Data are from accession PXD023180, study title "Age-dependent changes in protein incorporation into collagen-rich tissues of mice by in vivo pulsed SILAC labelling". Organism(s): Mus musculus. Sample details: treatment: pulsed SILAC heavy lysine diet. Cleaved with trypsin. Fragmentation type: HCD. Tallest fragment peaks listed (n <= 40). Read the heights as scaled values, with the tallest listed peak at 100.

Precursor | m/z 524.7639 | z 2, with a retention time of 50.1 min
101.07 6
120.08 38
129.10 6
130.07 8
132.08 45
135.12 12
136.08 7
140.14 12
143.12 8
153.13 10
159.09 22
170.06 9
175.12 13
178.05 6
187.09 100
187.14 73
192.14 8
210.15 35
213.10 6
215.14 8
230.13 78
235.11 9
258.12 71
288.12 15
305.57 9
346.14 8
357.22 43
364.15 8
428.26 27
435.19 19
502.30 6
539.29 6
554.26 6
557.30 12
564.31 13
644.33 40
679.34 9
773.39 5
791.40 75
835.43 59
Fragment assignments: imm. F 120.08 | y1-H2O 135.12 | y1 153.13 | imm. W 159.09 | y2-H2O 192.14 | y2 210.15 | a2 230.13 | FS internal 235.11 | b2 258.12 | SEA internal 288.12 | FSE-H2O internal 346.14 | y3 357.22 | FSE internal 364.15 | y4 428.26 | FSEA internal 435.19 | y5-H2O 539.29 | y5 557.30 | y6 644.33 | y7-H2O 773.39 | y7 791.40
Sequence: AWFSEAFGK[Label:13C(6)]
Confidence: secure
Chemical formula: C45[13C]6H67N11O13
Theoretical neutral mass: 1047.5121 Da
Precursor error: +1.1 ppm
Intensity explained: 57%
Cleavages seen: 7 of 8
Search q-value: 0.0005
Protein: Apolipoprotein C-I (Apoc1, P34928)
Position in protein: 70-78
Precursor neutral mass: 1047.513 Da
Stretches of unproven order: A1-W2